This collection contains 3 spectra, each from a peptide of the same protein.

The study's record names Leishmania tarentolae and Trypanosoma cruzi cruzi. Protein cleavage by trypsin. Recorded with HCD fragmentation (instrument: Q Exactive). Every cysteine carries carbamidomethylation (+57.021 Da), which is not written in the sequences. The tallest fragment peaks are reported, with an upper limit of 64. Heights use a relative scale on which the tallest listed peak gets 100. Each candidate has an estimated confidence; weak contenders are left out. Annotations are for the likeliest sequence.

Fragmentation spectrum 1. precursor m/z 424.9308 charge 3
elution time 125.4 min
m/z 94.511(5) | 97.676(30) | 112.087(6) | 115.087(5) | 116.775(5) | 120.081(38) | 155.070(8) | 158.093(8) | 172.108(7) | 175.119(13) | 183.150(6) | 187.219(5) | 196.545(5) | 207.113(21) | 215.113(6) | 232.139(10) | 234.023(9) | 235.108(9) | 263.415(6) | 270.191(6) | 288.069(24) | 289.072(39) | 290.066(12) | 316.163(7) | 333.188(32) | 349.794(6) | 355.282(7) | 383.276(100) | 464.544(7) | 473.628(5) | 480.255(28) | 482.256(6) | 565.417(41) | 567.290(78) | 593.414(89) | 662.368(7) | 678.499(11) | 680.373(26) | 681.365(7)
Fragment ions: y(1) +R 175.119 | y(2) +G 232.139 | y(3) +T 333.188 | y(4) +F 480.255 | y(5) +S 567.290 | y(6) +L 680.373 | b(2) +RL 270.191 | b(3) +L 383.276 | b(5) +PL 593.414 | y(1)-17 158.093 | y(2)-17 215.113 | y(3)-17 316.163 | y(6)-18 662.368 | a(3) 355.282 | a(5) 565.417 | internal SF-28 207.113 | internal SF 235.108 | immonium R-17 112.087 | immonium F 120.081
Proposed sequence: RLLPLLSFTGR
Reliability: firm
Also possible: n/a

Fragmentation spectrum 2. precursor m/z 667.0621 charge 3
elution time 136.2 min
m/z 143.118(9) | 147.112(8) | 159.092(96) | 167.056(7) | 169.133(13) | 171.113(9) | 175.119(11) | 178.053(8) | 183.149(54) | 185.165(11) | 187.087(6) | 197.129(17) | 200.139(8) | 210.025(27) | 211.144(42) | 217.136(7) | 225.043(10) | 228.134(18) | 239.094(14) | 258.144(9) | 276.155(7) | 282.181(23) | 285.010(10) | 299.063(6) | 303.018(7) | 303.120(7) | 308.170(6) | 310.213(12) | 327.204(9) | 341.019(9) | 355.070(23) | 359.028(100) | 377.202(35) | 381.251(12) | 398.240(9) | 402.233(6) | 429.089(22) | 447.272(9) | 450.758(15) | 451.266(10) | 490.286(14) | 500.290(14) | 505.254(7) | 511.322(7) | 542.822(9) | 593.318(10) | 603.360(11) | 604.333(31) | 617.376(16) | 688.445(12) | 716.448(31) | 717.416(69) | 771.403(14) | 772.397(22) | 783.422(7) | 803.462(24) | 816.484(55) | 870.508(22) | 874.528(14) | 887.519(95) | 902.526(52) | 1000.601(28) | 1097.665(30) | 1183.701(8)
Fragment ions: y(1) +K 147.112 | y(2) +E 276.155 | y(3) +T 377.202 | y(4) +I 490.286 | y(5) +N 604.333 | y(6) +I 717.416 | y(7) +V 816.484 | y(8) +A 887.519 | y(9) +L 1000.601 | y(10) +P 1097.665 | b(2) +VP 197.129 | b(3) +L 310.213 | b(6) +VHG 603.360 | b(7) +L 716.448 | b(8) +W 902.526 | b(9)^2+ +P 500.290 | b(11) +LA 1183.701 | y(2)-18 258.144 | y(8)-17 870.508 | a(2) 169.133 | a(8) 874.528 | internal GL-28 143.118 | internal GL 171.113 | internal PL-28 183.149 | internal IN-28 200.139 | internal PL 211.144 | internal IN 228.134 | internal PLA 282.181 | internal HGL 308.170 | internal VIN 327.204 | internal PLAV 381.251 | internal AVIN 398.240 | internal PLVH 447.272 | internal PLVHGL 617.376 | immonium W 159.092
Proposed sequence: VPLVHGLWPLAVINITEK
Reliability: firm
Also possible: n/a

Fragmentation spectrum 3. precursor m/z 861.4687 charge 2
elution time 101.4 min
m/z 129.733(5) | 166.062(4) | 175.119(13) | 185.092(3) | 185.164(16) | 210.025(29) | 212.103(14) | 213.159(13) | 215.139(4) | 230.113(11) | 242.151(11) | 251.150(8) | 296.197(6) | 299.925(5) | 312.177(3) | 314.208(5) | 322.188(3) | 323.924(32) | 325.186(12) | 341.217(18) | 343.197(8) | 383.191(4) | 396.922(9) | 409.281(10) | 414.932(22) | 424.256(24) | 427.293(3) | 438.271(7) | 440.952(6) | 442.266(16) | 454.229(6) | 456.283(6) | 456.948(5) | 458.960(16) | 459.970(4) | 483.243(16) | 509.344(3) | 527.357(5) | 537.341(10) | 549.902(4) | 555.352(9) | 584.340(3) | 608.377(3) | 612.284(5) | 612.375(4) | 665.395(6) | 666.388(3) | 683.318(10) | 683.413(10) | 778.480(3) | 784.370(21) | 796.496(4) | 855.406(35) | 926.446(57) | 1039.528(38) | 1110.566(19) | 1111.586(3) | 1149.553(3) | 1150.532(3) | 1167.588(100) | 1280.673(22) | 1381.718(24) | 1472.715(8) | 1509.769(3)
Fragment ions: y(1) +R 175.119 | y(2) +H 312.177 | y(4) +GN 483.243 | y(5) +E 612.284 | y(6) +A 683.318 | y(7) +T 784.370 | y(8) +A 855.406 | y(9) +A 926.446 | y(10) +L 1039.528 | y(11) +A 1110.566 | y(12) +G 1167.588 | y(13) +L 1280.673 | y(14) +T 1381.718 | y(15) +Q 1509.769 | b(2) +VL 213.159 | b(3) +Q 341.217 | b(4) +T 442.266 | b(5) +L 555.352 | b(6) +G 612.375 | b(7) +A 683.413 | b(8) +L 796.496 | b(4)-18 424.256 | b(5)-18 537.341 | b(7)-18 665.395 | b(7)-17 666.388 | b(8)-18 778.480 | a(2) 185.164 | a(5) 527.357 | internal QT-18 212.103 | internal TL 215.139 | internal QT 230.113 | internal LQ 242.151 | internal LQT-18 325.186 | internal LQT 343.197 | internal LQTL 456.283
Proposed sequence: VLQTLGALAATAEGNHR
Reliability: firm
Also possible: n/a

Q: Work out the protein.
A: Uncharacterized protein (LtaPh_3408100, A0A640KRK2, Leishmania tarentolae).

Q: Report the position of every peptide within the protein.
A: RLLPLLSFTGR (22-32), VPLVHGLWPLAVINITEK (194-211), VLQTLGALAATAEGNHR (242-258).

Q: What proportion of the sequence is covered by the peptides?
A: 9% of the sequence (46 out of 495 residues).